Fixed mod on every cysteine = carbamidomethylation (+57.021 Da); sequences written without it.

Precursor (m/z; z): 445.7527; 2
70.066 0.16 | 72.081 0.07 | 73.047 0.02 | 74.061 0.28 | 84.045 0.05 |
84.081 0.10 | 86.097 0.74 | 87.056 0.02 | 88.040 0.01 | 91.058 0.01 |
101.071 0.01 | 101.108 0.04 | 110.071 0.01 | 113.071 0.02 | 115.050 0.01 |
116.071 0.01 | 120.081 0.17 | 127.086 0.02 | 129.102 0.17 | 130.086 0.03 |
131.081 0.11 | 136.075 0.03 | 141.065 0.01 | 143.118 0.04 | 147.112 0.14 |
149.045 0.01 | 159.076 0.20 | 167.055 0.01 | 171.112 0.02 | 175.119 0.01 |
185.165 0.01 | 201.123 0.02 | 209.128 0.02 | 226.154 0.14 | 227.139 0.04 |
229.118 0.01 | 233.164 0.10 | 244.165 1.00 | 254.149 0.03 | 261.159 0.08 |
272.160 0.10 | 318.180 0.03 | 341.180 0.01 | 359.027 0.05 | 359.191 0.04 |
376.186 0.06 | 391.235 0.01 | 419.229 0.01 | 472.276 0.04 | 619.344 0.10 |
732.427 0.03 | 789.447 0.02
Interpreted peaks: 147.112 y1, 244.165 y2, 359.191 y3, 472.276 y4, 619.344 y5, 732.427 y6, 789.447 y7, 159.076 b2, 272.160 b3, 419.229 b4, 129.102 y1-H2O, 130.086 y1-NH3, 226.154 y2-H2O, 227.139 y2-NH3, 341.180 y3-H2O, 141.065 b2-H2O, 254.149 b3-H2O, 74.061 a1, 131.081 a2, 391.235 a4, 143.118 internal GL-CO, 171.112 internal GL, 201.123 internal LD-CO, 229.118 internal LD, 233.164 internal LF-CO, 261.159 internal LF, 318.180 internal GLF, 376.186 internal FLD, 70.066 Imm-P, 84.081 Imm-K-NH3, 86.097 Imm-L/I, 88.040 Imm-D, 101.108 Imm-K, 120.081 Imm-F
Putative peptide: TGLFLDPK (confidence 0.99)
Modified residues: none | Elemental formula: C42H67N9O12 | Error: -0.1 ppm | Bond coverage: 7 of 7 | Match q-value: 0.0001 | Measured neutral mass: 889.491 Da | Residues whose order the peaks leave open: none

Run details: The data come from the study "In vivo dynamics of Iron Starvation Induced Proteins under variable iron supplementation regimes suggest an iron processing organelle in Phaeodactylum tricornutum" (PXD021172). The sample under study is from Phaeodactylum tricornutum. Sample details: material: cells. Proteins were digested with trypsin. Instrument for these spectra: Q Exactive Plus.